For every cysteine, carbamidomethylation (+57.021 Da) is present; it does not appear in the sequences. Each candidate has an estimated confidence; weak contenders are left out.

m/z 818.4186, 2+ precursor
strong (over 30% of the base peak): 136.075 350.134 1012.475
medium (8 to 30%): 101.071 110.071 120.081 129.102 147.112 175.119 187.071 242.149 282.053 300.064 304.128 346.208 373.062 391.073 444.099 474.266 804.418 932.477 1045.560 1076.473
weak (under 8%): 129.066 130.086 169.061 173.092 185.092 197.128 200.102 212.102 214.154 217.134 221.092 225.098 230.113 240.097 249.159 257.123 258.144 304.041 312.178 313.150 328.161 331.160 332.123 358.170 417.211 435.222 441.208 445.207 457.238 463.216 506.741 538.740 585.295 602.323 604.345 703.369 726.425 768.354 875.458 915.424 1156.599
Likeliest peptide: EGYLQIGATTQQAQK, probability 0.99
Modifications: none
Monoisotopic mass: 1634.8264 Da
Share of listed intensity explained: 64%
Bonds covered: 12 of 14
Observed mass: 1634.823 Da
Labelled peaks:
101.071 Imm-Q
129.066 internal-GA
129.102 y1-H2O
130.086 y1-NH3
136.075 Imm-Y
147.112 y1
169.061 b2-H2O
173.092 internal-AT
187.071 b2
200.102 internal-QA
212.102 internal-TQ-H2O
214.154 internal-LQ-CO
221.092 internal-GY
230.113 internal-TQ
242.149 internal-LQ
257.123 internal-QQ
258.144 y2-NH3
313.150 internal-TTQ-H2O
328.161 internal-QQA
331.160 internal-TTQ
332.123 b3-H2O
346.208 y3
350.134 b3
358.170 internal-TQQ
435.222 a4
445.207 b4-H2O
457.238 y4-NH3
463.216 b4
474.266 y4
585.295 y5-NH3
602.323 y5
703.369 y6
804.418 y7
875.458 y8
932.477 y9
1045.560 y10
1156.599 y11-NH3

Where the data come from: Sample origin: Rattus norvegicus. Recorded for this sample: method: nanoLC-MS/MS, data-dependent acquisition, label-free. Cleavage enzyme: trypsin.